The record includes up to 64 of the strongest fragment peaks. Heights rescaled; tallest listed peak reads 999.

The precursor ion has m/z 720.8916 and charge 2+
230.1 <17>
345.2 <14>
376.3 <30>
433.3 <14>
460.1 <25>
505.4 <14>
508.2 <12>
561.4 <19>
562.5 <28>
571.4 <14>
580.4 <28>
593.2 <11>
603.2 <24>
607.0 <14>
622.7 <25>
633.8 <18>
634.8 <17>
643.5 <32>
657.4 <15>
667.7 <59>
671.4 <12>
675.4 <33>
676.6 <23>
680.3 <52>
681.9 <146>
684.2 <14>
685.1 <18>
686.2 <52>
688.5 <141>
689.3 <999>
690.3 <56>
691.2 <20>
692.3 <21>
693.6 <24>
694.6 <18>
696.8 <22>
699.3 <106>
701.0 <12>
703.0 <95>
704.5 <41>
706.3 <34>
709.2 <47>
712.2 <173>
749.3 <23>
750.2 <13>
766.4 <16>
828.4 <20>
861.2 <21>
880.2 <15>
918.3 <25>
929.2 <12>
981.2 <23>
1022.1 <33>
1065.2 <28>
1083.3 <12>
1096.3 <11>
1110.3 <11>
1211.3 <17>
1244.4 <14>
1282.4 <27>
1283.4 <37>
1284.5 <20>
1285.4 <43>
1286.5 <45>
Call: [TMT6plex]-TETNGEFGK[TMT6plex] 0.90
Monoisotopic mass: 1439.7662 Da; Error: +1.7 ppm; Cleavages seen: 3 of 8; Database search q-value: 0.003; Protein match: Heterogeneous nuclear ribonucleoprotein K (HNRNPK, P61978); Protein's organism: Homo sapiens; Neutral mass: 1439.769 Da; Order taken from the database: T1-N4, G5-E6, F7-G8
Peak annotations: 376.3 is y_1; 562.5 is y_3-18; 580.4 is y_3; 675.4 is b_4; 692.3 is y_4-17; 712.2 is precursor-18(2+); 749.3 is y_5-17; 750.2 is y_5-17 M+1; 861.2 is b_6

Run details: Taxonomy: Homo sapiens. Sample conditions: run type: fraction series; material: hiPSC-derived pancreatic endocrine cells and adult pancreatic islets (mixed in TMT pool); extract: basic pH reversed-phase peptide fraction. Digestion was done with trypsin. Spectra were acquired by CID fragmentation; the instrument was Orbitrap Fusion. MS2 resolution: low (0.5 m/z tolerance).